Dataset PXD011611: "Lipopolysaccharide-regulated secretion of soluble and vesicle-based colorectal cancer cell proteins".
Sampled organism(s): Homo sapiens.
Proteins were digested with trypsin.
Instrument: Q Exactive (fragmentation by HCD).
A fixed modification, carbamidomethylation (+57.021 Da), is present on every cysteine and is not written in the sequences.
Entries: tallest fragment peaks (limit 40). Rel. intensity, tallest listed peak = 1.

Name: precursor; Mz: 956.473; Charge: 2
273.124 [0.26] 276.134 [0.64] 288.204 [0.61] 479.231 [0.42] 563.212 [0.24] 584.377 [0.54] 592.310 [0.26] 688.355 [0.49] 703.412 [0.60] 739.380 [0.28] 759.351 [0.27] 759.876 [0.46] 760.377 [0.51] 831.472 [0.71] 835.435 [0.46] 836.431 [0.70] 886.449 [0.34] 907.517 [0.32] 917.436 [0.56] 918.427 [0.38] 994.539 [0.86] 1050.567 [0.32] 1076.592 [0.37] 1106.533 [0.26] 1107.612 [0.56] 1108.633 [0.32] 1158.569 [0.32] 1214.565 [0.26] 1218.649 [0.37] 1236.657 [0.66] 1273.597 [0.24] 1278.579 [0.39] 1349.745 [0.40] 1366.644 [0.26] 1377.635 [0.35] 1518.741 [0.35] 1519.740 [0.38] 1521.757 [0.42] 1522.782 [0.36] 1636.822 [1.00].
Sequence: FQDGDLT[Formyl]LYQSNTILR
P(correct): 90%
Modifications: formylation on T7
Elemental formula: C84H130N22O29
Monoisotopic mass: 1910.9374 Da
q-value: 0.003
Residues whose order the peaks leave open: F1-Q2, D3-D5, S11-I14, L15-R16
Matched peaks: {"y2": 288.20, "y6": 703.41, "y7": 831.47, "y8": 994.54, "y9": 1107.61, "y10": 1236.66, "y11": 1349.75, "y14": 1636.82, "b2": 276.13, "b5": 563.21, "b8": 918.43, "y10-H2O": 1218.65, "b11-H2O": 1278.58}